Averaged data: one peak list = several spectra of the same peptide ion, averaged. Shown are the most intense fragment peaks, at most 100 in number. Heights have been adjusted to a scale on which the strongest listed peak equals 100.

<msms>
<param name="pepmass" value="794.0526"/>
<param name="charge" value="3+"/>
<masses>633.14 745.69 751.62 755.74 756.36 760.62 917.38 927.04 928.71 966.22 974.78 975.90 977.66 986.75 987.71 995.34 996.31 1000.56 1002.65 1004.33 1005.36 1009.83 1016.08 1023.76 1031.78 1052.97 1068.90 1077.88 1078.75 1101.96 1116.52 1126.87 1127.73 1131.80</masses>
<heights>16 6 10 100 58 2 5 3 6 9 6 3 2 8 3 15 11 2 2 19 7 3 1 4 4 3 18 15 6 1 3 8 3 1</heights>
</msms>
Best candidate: KFSS[+79.9663]QTEIDEISRDFLSIGK
Reliability: 30%
Close rivals: KFSSQT[+79.9663]EIDEISRDFLSIGK [25%]; KFS[+79.9663]SQTEIDEISRDFLSIGK [20%]; KFSSQTEIDEISRDFLS[+79.9663]IGK [10%]
Positional isomers that this scan does not fully resolve.
Interpreted peaks (first sequence):
633.14 → y11++
751.62 → y19+++
1009.83 → y17++
1052.97 → y18++
1068.90 → b19-H3PO4++
1077.88 → y19-H3PO4++
1116.52 → b9
1126.87 → y19++

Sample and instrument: The material is from Plasmodium falciparum. Method used for fragmentation: CID. Fragment tolerance: 0.5 m/z.